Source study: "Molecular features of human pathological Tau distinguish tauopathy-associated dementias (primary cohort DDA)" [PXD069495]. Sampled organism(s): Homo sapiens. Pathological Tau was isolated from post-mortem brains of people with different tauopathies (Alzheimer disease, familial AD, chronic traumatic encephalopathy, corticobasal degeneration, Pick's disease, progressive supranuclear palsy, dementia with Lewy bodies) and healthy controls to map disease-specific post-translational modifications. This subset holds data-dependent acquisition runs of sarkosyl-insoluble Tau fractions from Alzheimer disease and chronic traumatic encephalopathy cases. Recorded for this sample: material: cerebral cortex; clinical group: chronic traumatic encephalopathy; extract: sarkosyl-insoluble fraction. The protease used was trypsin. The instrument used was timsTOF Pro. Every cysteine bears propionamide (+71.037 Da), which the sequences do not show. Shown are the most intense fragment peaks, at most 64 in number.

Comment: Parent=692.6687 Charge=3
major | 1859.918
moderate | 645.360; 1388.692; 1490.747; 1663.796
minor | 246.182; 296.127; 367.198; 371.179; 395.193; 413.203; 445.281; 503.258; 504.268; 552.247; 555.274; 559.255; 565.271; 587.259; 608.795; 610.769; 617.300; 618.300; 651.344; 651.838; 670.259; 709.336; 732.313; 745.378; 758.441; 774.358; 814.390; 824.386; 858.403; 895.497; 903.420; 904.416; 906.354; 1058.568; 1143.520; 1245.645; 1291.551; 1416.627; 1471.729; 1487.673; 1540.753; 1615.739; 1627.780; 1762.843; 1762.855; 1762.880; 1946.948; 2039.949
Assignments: y2 = 246.182, b3-H2O = 296.127, b4-H2O = 395.193, b4 = 413.203, y4 = 445.281, a5 = 559.255, b5 = 587.259, y6 = 645.360, y11^2 = 651.344, y13^2 = 745.378, y7 = 758.441, y8 = 895.497, y9 = 1058.568, y12 = 1388.692, y13-H2O = 1471.729, y14 = 1663.796, y15 = 1762.855, y16 = 1859.918, y17 = 1946.948
Rank 1: ESPVCTSGWYHLAEAQVK
Certainty: 99%
Chemical formula: C92H138N24O29S; Calculated mass: 2074.9782 Da; Precursor mass error: +2.9 ppm; Explained intensity: 75%; Bond coverage: 13 of 17; From protein: Superkiller complex protein 3 (SKIC3, Q6PGP7); Position in protein: 301-318; Organism: Homo sapiens; Precursor neutral mass: 2074.984 Da; Order not fixed by the main ion series: G8-W9, A13-E14, A15-Q16, V17-K18